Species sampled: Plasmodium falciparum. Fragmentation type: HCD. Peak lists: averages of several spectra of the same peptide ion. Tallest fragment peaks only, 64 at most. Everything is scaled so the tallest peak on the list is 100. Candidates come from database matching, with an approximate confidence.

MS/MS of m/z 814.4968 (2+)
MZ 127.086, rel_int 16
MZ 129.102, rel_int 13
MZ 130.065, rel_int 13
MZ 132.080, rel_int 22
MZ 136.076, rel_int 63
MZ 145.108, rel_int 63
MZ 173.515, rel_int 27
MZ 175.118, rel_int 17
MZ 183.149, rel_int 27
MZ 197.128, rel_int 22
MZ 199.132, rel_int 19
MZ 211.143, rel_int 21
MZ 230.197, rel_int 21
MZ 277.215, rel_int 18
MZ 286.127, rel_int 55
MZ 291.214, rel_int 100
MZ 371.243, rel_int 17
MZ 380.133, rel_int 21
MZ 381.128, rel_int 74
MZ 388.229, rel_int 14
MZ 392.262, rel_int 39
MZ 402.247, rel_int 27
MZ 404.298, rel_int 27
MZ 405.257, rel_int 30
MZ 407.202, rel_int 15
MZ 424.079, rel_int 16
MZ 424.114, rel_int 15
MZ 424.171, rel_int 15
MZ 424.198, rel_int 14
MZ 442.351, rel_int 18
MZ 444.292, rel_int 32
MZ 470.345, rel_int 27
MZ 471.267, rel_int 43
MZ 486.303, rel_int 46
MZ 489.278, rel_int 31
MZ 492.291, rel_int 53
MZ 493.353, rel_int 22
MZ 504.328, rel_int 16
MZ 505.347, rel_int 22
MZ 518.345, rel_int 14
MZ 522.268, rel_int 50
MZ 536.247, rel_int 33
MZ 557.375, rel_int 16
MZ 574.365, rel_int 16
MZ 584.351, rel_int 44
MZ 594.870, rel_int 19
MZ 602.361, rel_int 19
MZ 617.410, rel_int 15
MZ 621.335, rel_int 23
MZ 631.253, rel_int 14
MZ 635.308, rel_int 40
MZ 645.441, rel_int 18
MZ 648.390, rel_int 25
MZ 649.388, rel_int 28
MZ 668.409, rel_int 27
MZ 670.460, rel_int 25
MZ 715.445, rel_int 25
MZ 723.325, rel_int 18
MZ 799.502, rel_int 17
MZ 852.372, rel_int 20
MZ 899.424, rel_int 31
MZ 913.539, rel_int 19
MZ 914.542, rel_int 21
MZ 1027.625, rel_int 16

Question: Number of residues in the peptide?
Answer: Residue count: 14.

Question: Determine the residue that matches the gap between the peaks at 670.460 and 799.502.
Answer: A gap of 129.042 fits glutamate (E), residue mass 129.043.

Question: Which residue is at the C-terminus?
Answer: Residue: arginine (R).

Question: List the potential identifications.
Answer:
  (itraq4)-ISGSILNELIGLVR, 0.99

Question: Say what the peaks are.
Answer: 145.108 = whole tag | 175.118 = y1 | 230.197 = a1 | 402.247 = b3 | 444.292 = y4 | 471.267 = b4-H2O | 489.278 = b4 | 557.375 = y5 | 574.365 = a5 | 584.351 = b5-H2O | 602.361 = b5 | 670.460 = y6 | 715.445 = b6 | 799.502 = y7 | 913.539 = y8 | 914.542 = y8 isotope